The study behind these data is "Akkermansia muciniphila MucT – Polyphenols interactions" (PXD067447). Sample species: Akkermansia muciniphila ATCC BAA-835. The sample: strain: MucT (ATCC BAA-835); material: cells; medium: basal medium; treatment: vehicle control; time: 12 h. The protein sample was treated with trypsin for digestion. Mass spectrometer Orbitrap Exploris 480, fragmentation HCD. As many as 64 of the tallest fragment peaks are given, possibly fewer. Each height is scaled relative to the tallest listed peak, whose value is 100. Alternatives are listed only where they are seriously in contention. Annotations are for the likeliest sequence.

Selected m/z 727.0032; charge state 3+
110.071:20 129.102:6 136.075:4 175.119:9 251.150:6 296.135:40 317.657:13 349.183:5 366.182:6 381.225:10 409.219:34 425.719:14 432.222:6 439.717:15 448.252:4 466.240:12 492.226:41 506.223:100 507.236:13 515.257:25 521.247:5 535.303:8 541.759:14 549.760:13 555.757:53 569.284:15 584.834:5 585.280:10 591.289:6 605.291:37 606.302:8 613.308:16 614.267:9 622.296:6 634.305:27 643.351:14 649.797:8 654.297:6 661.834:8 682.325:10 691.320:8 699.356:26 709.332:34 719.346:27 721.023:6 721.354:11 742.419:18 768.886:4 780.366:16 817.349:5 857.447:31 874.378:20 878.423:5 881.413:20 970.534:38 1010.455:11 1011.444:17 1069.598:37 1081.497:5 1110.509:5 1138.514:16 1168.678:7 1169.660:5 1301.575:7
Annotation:
| m/z | ion |
|---|---|
| 110.071 | immonium H |
| 136.075 | immonium Y |
| 175.119 | y1 |
| 317.657 | b5(2+) |
| 349.183 | y3 |
| 366.182 | b6(2+) |
| 439.717 | b7(2+) |
| 448.252 | y4 |
| 521.247 | b8(2+) |
| 549.760 | b9(2+) |
| 585.280 | b10(2+) |
| 622.296 | y5 |
| 634.305 | b5 |
| 649.797 | b11(2+) |
| 691.320 | y6-18 |
| 709.332 | y6 |
| 780.366 | y7 |
| 878.423 | b7 |
| 881.413 | y8 |
| 1010.455 | y9 |
| 1081.497 | y10 |
| 1138.514 | y11 |
| 1301.575 | y12 |
ID: DRPHQPFYGAETASC[Propionamide]VSSR
Certainty: fairly confident
Monoisotopic mass: 2177.9913 Da
Explained intensity: 26%
Cleavages seen: 13 of 18
Organism: Akkermansia muciniphila
Order not fixed by the main ion series: D1-Q5